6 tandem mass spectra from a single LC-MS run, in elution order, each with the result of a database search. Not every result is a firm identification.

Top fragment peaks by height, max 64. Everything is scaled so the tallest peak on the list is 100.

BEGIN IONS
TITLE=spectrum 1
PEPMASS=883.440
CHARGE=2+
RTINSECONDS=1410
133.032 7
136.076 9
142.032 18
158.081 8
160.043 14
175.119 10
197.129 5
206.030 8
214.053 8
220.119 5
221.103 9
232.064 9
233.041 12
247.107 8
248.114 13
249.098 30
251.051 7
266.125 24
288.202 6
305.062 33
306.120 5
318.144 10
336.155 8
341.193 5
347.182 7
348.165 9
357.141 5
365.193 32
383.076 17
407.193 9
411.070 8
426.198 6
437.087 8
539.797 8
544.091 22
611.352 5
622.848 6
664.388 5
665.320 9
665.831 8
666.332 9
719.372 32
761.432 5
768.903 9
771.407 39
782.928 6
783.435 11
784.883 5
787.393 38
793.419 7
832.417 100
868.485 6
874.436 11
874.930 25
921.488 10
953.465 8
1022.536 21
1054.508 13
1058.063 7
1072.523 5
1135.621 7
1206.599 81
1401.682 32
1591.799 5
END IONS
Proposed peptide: QHVPVFVSDEMVGH(+57.02)K [0.15]; else QHVPVFVSDE(+57.02)MVGHK [0.10]; else QHVPVFVSD(+57.02)EMVGHK [0.10]; else QHVPVFVSDEM(+57.02)VGHK [0.10]
These differ only in where the modification sits.
Measured neutral mass: 1764.865 Da
Assignments (top candidate):
ion	m/z
b2-H2O	248.114
b2-NH3	249.098
b2	266.125
y2	341.193
b3-H2O	347.182
b3-NH3	348.165
b3	365.193
precursor-H2O++	874.436
precursor-NH3++	874.930
y12	1401.682

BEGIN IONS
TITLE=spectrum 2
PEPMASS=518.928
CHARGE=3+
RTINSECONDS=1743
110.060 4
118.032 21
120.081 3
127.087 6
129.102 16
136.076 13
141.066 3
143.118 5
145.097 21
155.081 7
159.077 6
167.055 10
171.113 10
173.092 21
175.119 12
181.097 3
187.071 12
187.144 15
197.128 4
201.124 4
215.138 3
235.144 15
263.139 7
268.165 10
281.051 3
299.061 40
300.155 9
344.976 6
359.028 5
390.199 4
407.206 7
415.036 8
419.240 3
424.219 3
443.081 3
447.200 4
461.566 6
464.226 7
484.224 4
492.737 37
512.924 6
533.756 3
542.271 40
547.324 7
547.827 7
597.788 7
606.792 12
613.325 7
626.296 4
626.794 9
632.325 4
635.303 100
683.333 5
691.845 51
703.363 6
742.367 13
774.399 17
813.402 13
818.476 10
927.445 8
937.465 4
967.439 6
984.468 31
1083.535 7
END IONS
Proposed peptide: ATLGEVGNAEH(+57.02)MLR [0.70]; else ATLGEVGNAEHM(+57.02)LR [0.05]
These differ only in where the modification sits.
Measured neutral mass: 1553.762 Da
Assignments (top candidate):
ion	m/z
LG-CO internal	143.118
a2	145.097
b2-H2O	155.081
GE-CO internal	159.077
LG internal	171.113
b2	173.092
y1	175.119
GE internal	187.071
TL-CO internal	187.144
TL-H2O internal	197.128
TL internal	215.138
b3-H2O	268.165
LGE internal	300.155
y6++	407.206
y3	419.240
y12+++	461.566
y7++	464.226
y8-NH3++	484.224
y8++	492.737
precursor-H2O+++	512.924
y9-NH3++	533.756
y9++	542.271
y10-H2O++	597.788
y10++	606.792
y4	613.325
y11-H2O++	626.296
y11-NH3++	626.794
y11++	635.303
y12-NH3++	683.333
y12++	691.845
b8	742.367
b9	813.402
y7	927.445
y8-NH3	967.439
y8	984.468
y9	1083.535

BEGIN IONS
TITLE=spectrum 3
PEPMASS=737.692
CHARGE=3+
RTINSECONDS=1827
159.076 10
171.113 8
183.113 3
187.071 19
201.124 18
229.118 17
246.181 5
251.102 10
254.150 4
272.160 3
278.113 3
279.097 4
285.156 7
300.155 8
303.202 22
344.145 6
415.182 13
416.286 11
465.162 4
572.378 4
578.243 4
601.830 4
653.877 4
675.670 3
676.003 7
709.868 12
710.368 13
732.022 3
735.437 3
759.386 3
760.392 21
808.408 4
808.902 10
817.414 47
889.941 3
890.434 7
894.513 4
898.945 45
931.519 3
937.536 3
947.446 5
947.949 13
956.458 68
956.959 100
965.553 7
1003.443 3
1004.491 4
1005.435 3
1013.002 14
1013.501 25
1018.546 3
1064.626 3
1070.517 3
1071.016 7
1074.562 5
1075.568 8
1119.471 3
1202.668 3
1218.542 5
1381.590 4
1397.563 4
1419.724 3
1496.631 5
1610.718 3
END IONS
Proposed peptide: ADIDYNTSEAH(+57.02)TTYGVIGVK [0.35]; else ADIDYNTSEAH(+57.02)TTYGVLGVK [0.35]
Mass alone cannot separate the I and L versions.
Measured neutral mass: 2210.054 Da
Assignments (top candidate):
ion	m/z
a2	159.076
IG internal	171.113
b2	187.071
DI-CO internal	201.124
DI internal	229.118
y2	246.181
DY-CO internal	251.102
a3	272.160
YN internal	278.113
DY internal	279.097
b3	300.155
y3	303.202
DID internal	344.145
b4	415.182
y4	416.286
y6	572.378
b5	578.243
y11++	601.830
y18+++	675.670
y18+++ 13C	676.003
y13++	709.868
y13++ 13C	710.368
precursor-NH3+++	732.022
y7	735.437
y14++	760.392
y15-H2O++	808.408
y15-NH3++	808.902
y15++	817.414
y16-H2O++	889.941
y16-NH3++	890.434
y16++	898.945
y9	937.536
y17-H2O++	947.446
y17-NH3++	947.949
y17++	956.458
y17++ 13C	956.959
y18-NH3++	1004.491
y18++	1013.002
y18++ 13C	1013.501
y19++	1070.517
y19++ 13C	1071.016

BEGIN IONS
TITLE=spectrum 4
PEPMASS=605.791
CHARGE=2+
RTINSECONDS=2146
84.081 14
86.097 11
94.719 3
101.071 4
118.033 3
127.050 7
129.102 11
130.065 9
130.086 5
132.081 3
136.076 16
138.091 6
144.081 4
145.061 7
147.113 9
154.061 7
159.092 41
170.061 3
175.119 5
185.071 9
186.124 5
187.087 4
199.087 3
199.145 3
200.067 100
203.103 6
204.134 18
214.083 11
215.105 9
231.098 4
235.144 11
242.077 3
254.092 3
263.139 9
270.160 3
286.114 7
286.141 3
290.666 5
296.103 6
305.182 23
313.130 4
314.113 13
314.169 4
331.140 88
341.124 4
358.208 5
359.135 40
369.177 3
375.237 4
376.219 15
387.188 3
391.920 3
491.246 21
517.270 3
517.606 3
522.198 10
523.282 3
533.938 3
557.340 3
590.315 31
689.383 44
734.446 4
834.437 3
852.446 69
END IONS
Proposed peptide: (+57.02)-DWYVVDATGK [0.35]; else D(+57.02)WYVVDATGK [0.35]
These differ only in where the modification sits.
Measured neutral mass: 1209.567 Da
Assignments (top candidate):
ion	m/z
K-NH3 immonium	84.081
y1-H2O	129.102
y1-NH3	130.086
Y immonium	136.076
a1	145.061
y1	147.113
W immonium	159.092
y2-H2O	186.124
VV internal	199.145
y2	204.134
VD internal	215.105
YV-CO internal	235.144
YV internal	263.139
VDA internal	286.141
y3	305.182
VVD internal	314.169
a2	331.140
b2-H2O	341.124
y4-H2O	358.208
b2	359.135
y4	376.219
VDAT internal	387.188
y5	491.246
b3	522.198
y6	590.315
y7	689.383
y8-H2O	834.437
y8	852.446

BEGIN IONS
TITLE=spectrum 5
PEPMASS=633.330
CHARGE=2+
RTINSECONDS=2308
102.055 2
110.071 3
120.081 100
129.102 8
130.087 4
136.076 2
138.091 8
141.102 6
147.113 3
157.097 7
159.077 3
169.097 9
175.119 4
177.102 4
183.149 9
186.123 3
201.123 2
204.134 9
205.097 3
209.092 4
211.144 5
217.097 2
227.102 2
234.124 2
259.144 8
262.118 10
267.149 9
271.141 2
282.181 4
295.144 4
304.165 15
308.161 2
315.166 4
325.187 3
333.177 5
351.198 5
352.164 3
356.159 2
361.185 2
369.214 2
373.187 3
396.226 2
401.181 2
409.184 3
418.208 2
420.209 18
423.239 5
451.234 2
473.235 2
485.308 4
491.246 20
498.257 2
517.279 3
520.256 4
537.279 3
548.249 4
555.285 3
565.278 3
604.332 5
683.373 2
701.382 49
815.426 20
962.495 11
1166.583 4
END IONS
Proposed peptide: VGFFNPIASE(+57.02)K [0.75]
Measured neutral mass: 1264.645 Da
Assignments:
ion	m/z
F immonium	120.081
a2	129.102
y1-NH3	130.087
y1	147.113
b2	157.097
AS internal	159.077
GF-CO internal	177.102
PI-CO internal	183.149
GF internal	205.097
PI internal	211.144
FN-CO internal	234.124
FN internal	262.118
FF-CO internal	267.149
PIA internal	282.181
FF internal	295.144
b3	304.165
y2-H2O	315.166
NPI internal	325.187
y2	333.177
y6++	351.198
GFF internal	352.164
PIAS internal	369.214
NPIA internal	396.226
FFN internal	409.184
y3	420.209
a4	423.239
b4	451.234
y4-H2O	473.235
y4	491.246
a5	537.279
b5-NH3	548.249
y9++	555.285
b5	565.278
y5	604.332
y6-H2O	683.373
y6	701.382
y7	815.426
y8	962.495
y10	1166.583

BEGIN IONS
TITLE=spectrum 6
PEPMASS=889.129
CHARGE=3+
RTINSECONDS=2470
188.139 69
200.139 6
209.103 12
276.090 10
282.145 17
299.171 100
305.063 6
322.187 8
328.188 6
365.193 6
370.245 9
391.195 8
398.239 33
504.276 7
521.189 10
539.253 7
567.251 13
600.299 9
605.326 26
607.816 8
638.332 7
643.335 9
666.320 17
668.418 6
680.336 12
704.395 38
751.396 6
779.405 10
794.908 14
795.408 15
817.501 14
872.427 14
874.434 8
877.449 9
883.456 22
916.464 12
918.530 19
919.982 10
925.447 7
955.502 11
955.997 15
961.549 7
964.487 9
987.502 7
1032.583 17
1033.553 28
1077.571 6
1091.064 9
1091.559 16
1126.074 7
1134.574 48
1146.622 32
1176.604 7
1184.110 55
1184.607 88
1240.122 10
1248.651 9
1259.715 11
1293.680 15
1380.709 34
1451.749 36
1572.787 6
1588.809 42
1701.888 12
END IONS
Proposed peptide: K(+42.01)QVSDGVAHIHASFNNTIVTITDR [0.90]
Chemical formula: C115H185N35O38 | Measured neutral mass: 2664.365 Da
Assignments:
ion	m/z
AH internal	209.103
b2-NH3	282.145
b2	299.171
AHI internal	322.187
GVAH internal	365.193
a3	370.245
y3	391.195
b3	398.239
y4	504.276
b5	600.299
y5	605.326
b11++	607.816
y11-H2O++	638.332
b12++	643.335
y6	704.395
y14++	794.908
y14++ 13C	795.408
b16++	874.434
precursor-NH3+++	883.456
y8	918.530
y16++	919.982
y17++	955.502
y17++ 13C	955.997
b9	964.487
y9	1032.583
y19++	1033.553
b10	1077.571
y20++	1091.064
y20++ 13C	1091.559
y21-NH3++	1126.074
y21++	1134.574
y10	1146.622
y22++	1184.110
y22++ 13C	1184.607
y11	1293.680
y12	1380.709
y13	1451.749
y14	1588.809
y15	1701.888

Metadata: Experimental condition: method: data-dependent acquisition. Proteins were cut into peptides with trypsin. The fragments were produced by HCD.